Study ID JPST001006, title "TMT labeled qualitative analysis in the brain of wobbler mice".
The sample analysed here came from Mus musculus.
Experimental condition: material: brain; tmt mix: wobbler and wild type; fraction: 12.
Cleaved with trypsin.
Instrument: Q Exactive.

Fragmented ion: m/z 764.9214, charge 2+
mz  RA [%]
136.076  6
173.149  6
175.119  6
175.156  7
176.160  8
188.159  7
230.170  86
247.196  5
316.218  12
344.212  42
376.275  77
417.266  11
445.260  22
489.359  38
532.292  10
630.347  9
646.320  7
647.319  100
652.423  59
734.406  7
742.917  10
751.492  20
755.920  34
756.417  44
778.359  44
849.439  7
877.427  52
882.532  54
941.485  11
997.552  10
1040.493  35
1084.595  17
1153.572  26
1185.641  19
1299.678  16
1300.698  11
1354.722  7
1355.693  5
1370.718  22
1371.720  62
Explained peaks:
imm. Y 136.08
whole tag 230.17
a1 316.22
b1 344.21
y1 376.28
a2 417.27
b2 445.26
y2 489.36
b3 532.29
b4 647.32
y3 652.42
y4 751.49
p-H2O++ 755.92
p-NH3++ 756.42
b5 778.36
a6 849.44
b6 877.43
y5 882.53
y6 997.55
b7 1040.49
y7 1084.60
b8 1153.57
y8 1185.64
Best hit: [TMT6plex]-NTSDMVYLK[TMT6plex]
Est. probability: 0.99
Competing matches: none
Formula: C62[13C]8H115N13[15N]2O20S; Theoretical neutral mass: 1527.8373 Da; Precursor error: -5.9 ppm; From protein: Disks large homolog 3 (Dlg3, P70175); Species: Mus musculus